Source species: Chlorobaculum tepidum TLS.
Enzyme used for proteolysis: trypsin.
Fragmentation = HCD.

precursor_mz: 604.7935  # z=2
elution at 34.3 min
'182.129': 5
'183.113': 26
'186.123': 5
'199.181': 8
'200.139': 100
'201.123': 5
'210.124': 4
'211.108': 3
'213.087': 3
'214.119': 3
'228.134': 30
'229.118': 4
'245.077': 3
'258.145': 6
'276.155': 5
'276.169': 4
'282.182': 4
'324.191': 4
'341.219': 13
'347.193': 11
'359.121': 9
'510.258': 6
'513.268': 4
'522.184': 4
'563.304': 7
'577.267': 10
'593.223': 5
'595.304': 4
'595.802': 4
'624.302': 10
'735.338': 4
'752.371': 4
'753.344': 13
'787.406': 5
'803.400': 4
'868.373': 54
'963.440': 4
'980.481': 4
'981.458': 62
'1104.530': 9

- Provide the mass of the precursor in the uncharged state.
  1207.572 Da. Working: subtract the proton mass 1.00728 from the m/z, then multiply by 2.

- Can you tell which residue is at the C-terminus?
  That is lysine (K).

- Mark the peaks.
  276.16 -> y2; 347.19 -> y3; 510.26 -> y4; 624.30 -> y5; 753.34 -> y6; 868.37 -> y7; 981.46 -> y8; 228.13 -> b2; 341.22 -> b3; 258.15 -> y2-H2O; 735.34 -> y6-H2O; 963.44 -> y8-H2O; 210.12 -> b2-H2O; 211.11 -> b2-NH3; 324.19 -> b3-NH3; 200.14 -> a2; 201.12 -> int. LD-CO; 229.12 -> int. LD; 245.08 -> int. DE; 359.12 -> int. DEN; 522.18 -> int. DENY

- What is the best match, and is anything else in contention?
  NLLDENYAEK (confidence 99%)